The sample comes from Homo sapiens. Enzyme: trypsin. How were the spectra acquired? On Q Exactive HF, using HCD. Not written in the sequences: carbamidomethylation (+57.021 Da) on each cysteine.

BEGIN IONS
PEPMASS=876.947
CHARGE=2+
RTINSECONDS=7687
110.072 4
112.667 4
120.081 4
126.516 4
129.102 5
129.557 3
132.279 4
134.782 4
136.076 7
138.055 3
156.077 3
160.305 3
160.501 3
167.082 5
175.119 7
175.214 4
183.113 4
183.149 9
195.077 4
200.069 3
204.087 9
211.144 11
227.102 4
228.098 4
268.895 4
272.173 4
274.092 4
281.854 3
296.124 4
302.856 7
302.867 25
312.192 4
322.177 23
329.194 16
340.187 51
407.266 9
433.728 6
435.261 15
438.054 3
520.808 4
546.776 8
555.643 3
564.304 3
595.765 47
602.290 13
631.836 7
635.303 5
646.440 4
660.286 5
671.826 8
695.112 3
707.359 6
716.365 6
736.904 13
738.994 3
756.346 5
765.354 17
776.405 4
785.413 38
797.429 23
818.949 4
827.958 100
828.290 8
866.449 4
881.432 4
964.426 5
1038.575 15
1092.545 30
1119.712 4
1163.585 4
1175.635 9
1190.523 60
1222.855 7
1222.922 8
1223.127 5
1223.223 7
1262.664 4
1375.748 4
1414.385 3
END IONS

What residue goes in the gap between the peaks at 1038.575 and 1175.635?
The gap comes to 137.060. The residue that fits is histidine (H), residue mass 137.059.

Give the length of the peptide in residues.
Residues: 15.

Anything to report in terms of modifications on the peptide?
Yes. Modification(s): phosphorylation on S2.

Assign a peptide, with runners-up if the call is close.
- LS(ph)PISHGNTIALFFR: 99%

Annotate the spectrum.
827.958 [precursor-H3PO4++]; 1038.575 [y(9)]; 736.904 [y(13)++]; 1175.635 [y(10)]; 631.836 [y(11)++]; 175.119 [y(1)]; 1262.664 [y(11)]; 1375.748 [y(12)]; 120.081 [immonium F]; 110.072 [immonium H]; 183.113 [b(2)-H3PO4]

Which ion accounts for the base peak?
The signal at m/z 827.958 corresponds to precursor-H3PO4++, namely the whole peptide after loss of phosphoric acid.

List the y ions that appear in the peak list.
y1, y9, y10, y11, y12 and y13.

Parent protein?
Ribosome quality control complex subunit TCF25 (TCF25, Q9BQ70), residues 601 to 615.

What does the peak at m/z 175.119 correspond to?
m/z 175.119 corresponds to y(1), i.e. the last residue (R), charge 1+.